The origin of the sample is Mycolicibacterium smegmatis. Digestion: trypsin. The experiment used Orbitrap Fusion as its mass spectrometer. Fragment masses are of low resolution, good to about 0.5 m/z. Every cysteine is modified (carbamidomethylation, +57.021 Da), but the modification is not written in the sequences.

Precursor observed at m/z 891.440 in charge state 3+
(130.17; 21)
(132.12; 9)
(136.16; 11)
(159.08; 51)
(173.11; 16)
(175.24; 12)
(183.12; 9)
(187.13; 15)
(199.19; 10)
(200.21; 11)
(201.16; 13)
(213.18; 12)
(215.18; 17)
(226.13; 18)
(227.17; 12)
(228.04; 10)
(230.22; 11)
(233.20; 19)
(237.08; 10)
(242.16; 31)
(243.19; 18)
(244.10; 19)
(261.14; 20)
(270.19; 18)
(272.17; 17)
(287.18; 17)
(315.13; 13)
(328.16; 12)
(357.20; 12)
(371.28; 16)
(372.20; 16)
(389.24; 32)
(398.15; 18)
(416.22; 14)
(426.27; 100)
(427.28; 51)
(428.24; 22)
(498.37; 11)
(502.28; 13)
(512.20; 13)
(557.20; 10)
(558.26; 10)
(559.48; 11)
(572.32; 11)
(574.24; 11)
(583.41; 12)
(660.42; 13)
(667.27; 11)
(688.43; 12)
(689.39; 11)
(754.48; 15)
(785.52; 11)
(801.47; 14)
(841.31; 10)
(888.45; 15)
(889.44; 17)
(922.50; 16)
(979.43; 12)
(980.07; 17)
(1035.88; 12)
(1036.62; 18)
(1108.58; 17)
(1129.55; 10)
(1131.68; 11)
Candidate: WTQWIFLQIYNAWFDRDQNK, probability 90%
Modifications: none | Intensity explained: 27% | Bond coverage: 8 of 19 | Protein match: Leucine--tRNA ligase (leuS, A0R7H5) | Position in protein: 165-184 | Protein's organism: Mycolicibacterium smegmatis | Precursor neutral mass: 2671.298 Da
What each peak is:
ion	m/z
Imm-W	159.08
y3	389.24
y1-NH3	130.17
y2	261.14
b2-H2O	270.19
b3-H2O	398.15
y8	1108.58
y3-NH3	372.20
y3-H2O	371.28
y7	922.50
b3	416.22
y5	660.42
y15^2	979.43
Imm-Y	136.16
y12^2	785.52
y17^2	1129.55